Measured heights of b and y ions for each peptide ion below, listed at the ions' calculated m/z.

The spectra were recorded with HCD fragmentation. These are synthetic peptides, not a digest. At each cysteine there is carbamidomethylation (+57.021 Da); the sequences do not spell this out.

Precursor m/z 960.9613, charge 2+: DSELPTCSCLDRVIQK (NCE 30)
147.113 10 y1
203.066 8 b2
275.171 14 y2
332.109 58 b3
388.255 7 y3
445.193 10 b4
639.818 3 y10++
643.425 11 y5
738.869 100 y12++
758.452 3 y6
795.411 26 y13++
859.932 8 y14++
887.909 4 b15++
903.448 16 y15++
1031.567 4 y8
1118.599 10 y9
1278.629 5 y10
1379.677 5 y11
1476.730 30 y12

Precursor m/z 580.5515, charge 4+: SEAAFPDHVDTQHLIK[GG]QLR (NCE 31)
175.119 4 y1
217.082 56 b2
288.119 14 b3
288.203 2 y2
359.156 3 b4
386.245 1 y5++
416.262 4 y3
442.787 2 y6++
511.317 8 y7++
534.634 11 y12+++
572.976 4 y13+++
605.327 100 y14+++
625.870 8 y9++
654.350 53 y15+++
658.399 10 y4
678.029 14 y16+++
683.383 14 y10++
701.708 59 y17+++
732.918 11 y11++
744.722 2 y18+++
771.484 21 y5
801.447 17 y12++
858.961 12 y13++
884.568 12 y6
907.487 66 y14++
981.021 9 y15++

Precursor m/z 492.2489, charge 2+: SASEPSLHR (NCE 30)
159.076 24 b2
175.119 8 y1
246.108 11 b3
305.177 29 y5++
312.178 4 y2
375.151 3 b4
413.214 6 y7++
425.262 3 y3
448.733 3 y8++
512.294 7 y4
609.347 100 y5
738.389 10 y6
825.421 31 y7

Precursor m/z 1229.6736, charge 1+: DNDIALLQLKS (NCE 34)
230.077 11 b2
234.145 14 y2
345.104 73 b3
347.229 10 y3
458.188 53 b4
475.287 21 y4
529.225 100 b5
588.372 24 y5
642.309 72 b6
701.456 11 y6
755.393 23 b7
772.493 9 y7
883.452 8 b8
885.577 4 y8
996.536 6 b9
1114.647 2 y10

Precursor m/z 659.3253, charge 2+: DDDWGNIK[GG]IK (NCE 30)
147.113 21 y1
231.061 22 b2
260.197 15 y2
346.088 43 b3
486.785 12 y7++
502.335 28 y3
532.167 8 b4
544.298 2 y8++
589.189 4 b5
601.812 5 y9++
615.419 16 y4
703.232 4 b6
729.462 21 y5
786.483 100 y6
816.316 6 b7
972.562 36 y7
1058.454 2 b8
1087.589 10 y8
1171.538 1 b9

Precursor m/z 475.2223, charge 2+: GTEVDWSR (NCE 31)
159.076 19 b2
175.119 11 y1
262.151 25 y2
282.132 3 y4++
288.119 10 b3
387.187 1 b4
448.230 74 y3
563.257 100 y4
662.326 80 y5
791.368 62 y6

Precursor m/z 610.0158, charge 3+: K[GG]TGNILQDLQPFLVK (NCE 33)
147.113 15 y1
246.181 6 y2
302.197 6 y5++
344.193 7 b2
359.265 10 y3
492.759 5 b8++
515.257 15 b4
549.301 5 b9++
603.386 73 y5
628.341 100 b5
714.417 29 y12++
731.445 14 y6
741.425 32 b6
844.529 17 y7
959.556 36 y8
984.511 19 b8
1087.615 30 y9
1097.595 5 b9

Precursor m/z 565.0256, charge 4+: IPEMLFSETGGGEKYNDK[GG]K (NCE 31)
147.113 13 y1
211.144 6 b2
340.187 9 b3
389.251 23 y2
437.549 5 y11+++
471.227 23 b4
504.278 5 y3
519.764 5 y7++
548.275 17 y8++
576.786 41 y9++
584.311 25 b5
605.297 100 y10++
655.820 62 y11++
720.342 11 y12++
731.380 14 b6
763.858 11 y13++
781.384 13 y5
818.412 9 b7
909.479 6 y6
947.454 9 b8